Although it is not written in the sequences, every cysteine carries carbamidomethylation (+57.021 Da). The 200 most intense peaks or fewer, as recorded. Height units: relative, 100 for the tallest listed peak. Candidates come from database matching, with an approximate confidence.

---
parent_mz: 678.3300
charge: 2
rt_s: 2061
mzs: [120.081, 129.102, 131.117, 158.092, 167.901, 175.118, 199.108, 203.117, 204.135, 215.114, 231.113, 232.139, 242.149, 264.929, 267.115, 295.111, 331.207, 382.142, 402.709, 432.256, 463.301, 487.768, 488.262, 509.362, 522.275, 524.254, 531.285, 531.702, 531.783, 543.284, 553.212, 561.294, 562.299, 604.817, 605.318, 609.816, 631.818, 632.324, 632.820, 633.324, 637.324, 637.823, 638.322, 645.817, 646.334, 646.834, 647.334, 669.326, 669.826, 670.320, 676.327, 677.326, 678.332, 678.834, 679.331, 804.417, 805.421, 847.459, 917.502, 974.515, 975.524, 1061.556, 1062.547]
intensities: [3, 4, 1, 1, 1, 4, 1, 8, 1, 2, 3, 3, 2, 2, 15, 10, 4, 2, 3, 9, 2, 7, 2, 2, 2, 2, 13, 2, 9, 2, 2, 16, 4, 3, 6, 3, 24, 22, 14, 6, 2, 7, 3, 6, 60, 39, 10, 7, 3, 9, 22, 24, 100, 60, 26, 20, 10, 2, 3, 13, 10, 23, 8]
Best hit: M(ox)FSGLKDETVGR [90%]
Mods: oxidation on M1; Bond coverage: 11 of 11; Organism: Homo sapiens; Measured neutral mass: 1354.645 Da
Peak assignments:
imm(F): 120.081
y1-NH3: 158.092
y1: 175.118
y2-NH3: 215.114
b2-CH4SO: 231.113
y2: 232.139
a2: 267.115
b2: 295.111
y3: 331.207
b3: 382.142
y7++: 402.709
y4: 432.256
y9++: 487.768
y10-H2O++: 522.275
y10++: 531.285
y10++ M+1: 531.783
y5-H2O: 543.284
y5: 561.294
y5 M+1: 562.299
y11++: 604.817
precursor-CH4SO++: 646.334
precursor-CH4SO++ M+1: 646.834
precursor-CH4SO++ M+2: 647.334
precursor-H2O++: 669.326
precursor-H2O++ M+1: 669.826
y6: 676.327
precursor++: 678.332
precursor++ M+1: 678.834
precursor++ M+2: 679.331
y7: 804.417
y7 M+1: 805.421
y8: 917.502
y9: 974.515
y9 M+1: 975.524
y10: 1061.556

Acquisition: Sampled organism(s): Homo sapiens. Spectra were acquired by HCD fragmentation.